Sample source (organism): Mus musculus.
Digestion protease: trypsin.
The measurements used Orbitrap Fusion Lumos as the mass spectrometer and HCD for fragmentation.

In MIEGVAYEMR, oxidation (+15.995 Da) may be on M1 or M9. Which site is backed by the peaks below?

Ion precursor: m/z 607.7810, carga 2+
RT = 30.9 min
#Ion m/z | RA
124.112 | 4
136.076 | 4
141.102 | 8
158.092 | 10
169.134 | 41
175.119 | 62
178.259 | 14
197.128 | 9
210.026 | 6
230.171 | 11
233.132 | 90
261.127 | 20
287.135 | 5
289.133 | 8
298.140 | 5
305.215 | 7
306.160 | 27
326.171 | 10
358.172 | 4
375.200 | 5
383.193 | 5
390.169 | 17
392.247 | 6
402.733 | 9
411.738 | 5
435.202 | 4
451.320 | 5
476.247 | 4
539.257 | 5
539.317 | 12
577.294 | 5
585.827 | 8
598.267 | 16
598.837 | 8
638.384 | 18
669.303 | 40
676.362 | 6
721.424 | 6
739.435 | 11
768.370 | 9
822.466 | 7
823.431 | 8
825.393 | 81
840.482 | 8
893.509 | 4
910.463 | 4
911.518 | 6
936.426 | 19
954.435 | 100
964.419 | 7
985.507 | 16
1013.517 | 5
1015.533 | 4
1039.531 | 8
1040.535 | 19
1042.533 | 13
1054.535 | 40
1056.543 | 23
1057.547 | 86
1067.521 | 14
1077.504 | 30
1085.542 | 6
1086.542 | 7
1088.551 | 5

site: M1 | peptide: M[Oxidation]IEGVAYEMR. The signal assigned to y5 at 669.303, y7 at 825.393 and y8 at 954.435 is compatible with M1 and not with M9.

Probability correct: 99%
Fragment assignments: 954.435 y8, 233.132 a2, 825.393 y7, 175.119 y1, 669.303 y5, 306.160 y2, 261.127 b2, 936.426 y8-H2O, 390.169 b3, 598.267 y4, 1067.521 y9, 158.092 y1-NH3, 326.171 b3-CH4SO, 197.128 b2-CH4SO, 768.370 y6, 289.133 y2-NH3, 383.193 b4-CH4SO, 136.076 Y immonium, 435.202 y3